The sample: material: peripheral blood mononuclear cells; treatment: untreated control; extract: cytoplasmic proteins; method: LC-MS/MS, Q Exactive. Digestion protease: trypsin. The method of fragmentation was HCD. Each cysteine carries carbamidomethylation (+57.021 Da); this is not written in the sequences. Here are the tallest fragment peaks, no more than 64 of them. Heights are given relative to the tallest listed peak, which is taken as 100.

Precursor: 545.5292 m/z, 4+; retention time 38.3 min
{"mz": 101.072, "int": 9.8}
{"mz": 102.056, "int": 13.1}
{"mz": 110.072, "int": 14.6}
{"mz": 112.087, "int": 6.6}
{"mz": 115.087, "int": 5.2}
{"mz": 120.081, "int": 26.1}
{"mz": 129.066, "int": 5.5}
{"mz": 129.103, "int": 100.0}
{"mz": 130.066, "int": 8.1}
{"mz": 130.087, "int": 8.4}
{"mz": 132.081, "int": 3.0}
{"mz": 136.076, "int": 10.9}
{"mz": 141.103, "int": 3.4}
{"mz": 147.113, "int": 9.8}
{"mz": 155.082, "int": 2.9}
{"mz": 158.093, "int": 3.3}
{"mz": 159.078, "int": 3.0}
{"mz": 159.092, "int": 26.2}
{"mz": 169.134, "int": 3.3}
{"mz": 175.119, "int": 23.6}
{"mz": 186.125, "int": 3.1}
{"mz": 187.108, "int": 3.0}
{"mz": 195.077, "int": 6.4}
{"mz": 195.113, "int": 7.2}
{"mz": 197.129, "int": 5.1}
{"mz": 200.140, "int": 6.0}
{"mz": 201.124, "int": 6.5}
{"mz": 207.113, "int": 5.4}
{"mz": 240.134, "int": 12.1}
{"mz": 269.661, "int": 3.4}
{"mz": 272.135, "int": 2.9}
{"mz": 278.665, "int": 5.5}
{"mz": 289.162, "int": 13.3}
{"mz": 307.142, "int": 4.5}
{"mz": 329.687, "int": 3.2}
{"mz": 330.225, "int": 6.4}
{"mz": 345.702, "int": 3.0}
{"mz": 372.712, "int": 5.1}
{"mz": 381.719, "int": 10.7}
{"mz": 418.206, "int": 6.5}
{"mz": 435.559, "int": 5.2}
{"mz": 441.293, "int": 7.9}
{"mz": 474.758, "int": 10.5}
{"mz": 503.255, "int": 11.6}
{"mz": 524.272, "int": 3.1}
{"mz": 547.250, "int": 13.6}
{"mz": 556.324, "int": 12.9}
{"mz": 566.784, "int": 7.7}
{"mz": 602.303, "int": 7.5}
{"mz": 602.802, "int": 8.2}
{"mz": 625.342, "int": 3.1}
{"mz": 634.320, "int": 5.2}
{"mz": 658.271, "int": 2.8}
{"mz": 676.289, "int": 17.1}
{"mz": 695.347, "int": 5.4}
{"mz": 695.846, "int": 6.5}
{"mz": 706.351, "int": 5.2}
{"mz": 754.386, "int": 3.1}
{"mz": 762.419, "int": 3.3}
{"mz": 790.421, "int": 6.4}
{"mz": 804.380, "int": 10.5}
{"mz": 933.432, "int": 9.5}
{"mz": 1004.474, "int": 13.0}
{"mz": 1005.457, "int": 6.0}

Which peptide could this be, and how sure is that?
* RVGKDSFWAKAEKEEENR 99%

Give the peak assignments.
175.119 y1, 289.162 y2, 418.206 y3, 547.250 y4, 676.289 y5, 804.380 y6, 933.432 y7, 1004.474 y8, 566.784 y9 2+, 602.303 y10 2+, 695.347 y11 2+, 441.293 b4, 556.324 b5, 278.665 b5 2+, 790.421 b7, 524.272 b9 2+, 158.093 y1-NH3, 272.135 y2-NH3, 658.271 y5-H2O, 269.661 b5-H2O 2+, 625.342 b6-H2O, 102.056 imm(E), 112.087 imm(R-NH3), 120.081 imm(F), 159.092 imm(W), 602.802 y10 2+ isotope, 695.846 y11 2+ isotope

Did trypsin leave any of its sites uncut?
4 found, after R1, K4, K10 and K13.

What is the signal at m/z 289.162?
For m/z 289.162, the assignment is y2: the last 2 residues (NR), charge 1+.

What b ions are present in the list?
b4, b5, b7 and b9.